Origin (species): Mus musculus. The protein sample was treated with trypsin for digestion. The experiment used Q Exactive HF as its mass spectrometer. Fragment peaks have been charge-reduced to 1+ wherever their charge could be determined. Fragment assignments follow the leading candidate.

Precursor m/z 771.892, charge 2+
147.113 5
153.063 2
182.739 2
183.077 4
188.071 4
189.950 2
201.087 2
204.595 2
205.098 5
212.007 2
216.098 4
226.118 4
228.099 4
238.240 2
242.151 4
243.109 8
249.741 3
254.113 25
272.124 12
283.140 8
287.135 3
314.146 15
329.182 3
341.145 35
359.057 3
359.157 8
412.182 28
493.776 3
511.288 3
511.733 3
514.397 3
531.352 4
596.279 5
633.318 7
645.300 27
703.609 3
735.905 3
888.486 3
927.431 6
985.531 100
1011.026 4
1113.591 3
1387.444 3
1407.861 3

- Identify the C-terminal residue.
  K, lysine.

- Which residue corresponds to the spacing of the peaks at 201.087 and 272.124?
  A residue mass of 71.037, that of alanine (A), matches the observed gap of 71.037.

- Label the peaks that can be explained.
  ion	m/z
y1	147.113
b2-H2O	183.077
b2	201.087
int QP	226.118
b3-H2O	254.113
b3	272.124
int SAQ	287.135
y3-NH3	329.182
b4-H2O	341.145
b4	359.157
b5-H2O	412.182
int PAALSA	511.288
y6	633.318
y9	888.486
y10	985.531
y11	1113.591

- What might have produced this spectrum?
  (+42.01)-ASASAQPAALSAEQAK, secure, 99%

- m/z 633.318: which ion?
  Identity of m/z 633.318: y6 - the last 6 residues (SAEQAK), charge 1+.

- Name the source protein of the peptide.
  Protein C10 (Grcc10, O35127), residues 2 to 17.